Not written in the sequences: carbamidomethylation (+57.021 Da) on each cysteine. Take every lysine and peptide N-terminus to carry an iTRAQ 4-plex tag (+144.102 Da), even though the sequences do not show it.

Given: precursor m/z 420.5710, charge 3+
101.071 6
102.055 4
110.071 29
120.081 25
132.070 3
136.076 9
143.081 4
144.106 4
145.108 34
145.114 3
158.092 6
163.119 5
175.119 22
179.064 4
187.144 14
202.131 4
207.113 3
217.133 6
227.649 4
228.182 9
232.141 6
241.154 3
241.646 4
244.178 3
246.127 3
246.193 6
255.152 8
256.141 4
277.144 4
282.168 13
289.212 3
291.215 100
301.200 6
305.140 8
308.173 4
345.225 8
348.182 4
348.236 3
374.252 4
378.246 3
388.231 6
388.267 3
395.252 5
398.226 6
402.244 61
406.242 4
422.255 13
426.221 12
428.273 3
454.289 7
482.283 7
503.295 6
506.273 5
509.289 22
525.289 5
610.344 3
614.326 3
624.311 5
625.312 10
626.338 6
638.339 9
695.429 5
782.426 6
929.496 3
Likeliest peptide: HINELSMK, firm, 99%
Precursor mass error: -2.8 ppm | Protein: TBC1 domain family member 15 (Tbc1d15, Q9CXF4) | Residues: 573-580 | Taxon: Mus musculus | Neutral mass: 1258.691 Da
Annotation:
101.071 6 unknown
102.055 4 imm. E
110.071 29 imm. H
120.081 25 unknown
132.070 3 unknown
136.076 9 unknown
143.081 4 unknown
144.106 4 unknown
145.108 34 cleaved tag
145.114 3 unknown
158.092 6 unknown
163.119 5 unknown
175.119 22 unknown
179.064 4 unknown
187.144 14 unknown
202.131 4 unknown
207.113 3 unknown
217.133 6 unknown
227.649 4 unknown
228.182 9 unknown
232.141 6 unknown
241.154 3 unknown
241.646 4 unknown
244.178 3 unknown
246.127 3 unknown
246.193 6 unknown
255.152 8 b3^2+
256.141 4 unknown
277.144 4 unknown
282.168 13 b1
289.212 3 unknown
291.215 100 y1
301.200 6 unknown
305.140 8 unknown
308.173 4 unknown
345.225 8 unknown
348.182 4 unknown
348.236 3 unknown
374.252 4 unknown
378.246 3 unknown
388.231 6 unknown
388.267 3 unknown
395.252 5 b2
398.226 6 unknown
402.244 61 unknown
406.242 4 unknown
422.255 13 y2
426.221 12 unknown
428.273 3 unknown
454.289 7 unknown
482.283 7 unknown
503.295 6 unknown
506.273 5 unknown
509.289 22 unknown
525.289 5 unknown
610.344 3 a4
614.326 3 unknown
624.311 5 unknown
625.312 10 unknown
626.338 6 unknown
638.339 9 b4
695.429 5 unknown
782.426 6 unknown
929.496 3 unknown

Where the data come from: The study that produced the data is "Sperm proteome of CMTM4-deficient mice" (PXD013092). The specimen is from Mus musculus. Experimental condition: material: sperm; itraq mix: Cmtm4 knockout and wild type. The protein sample was treated with trypsin for digestion. Instrument used: Q Exactive.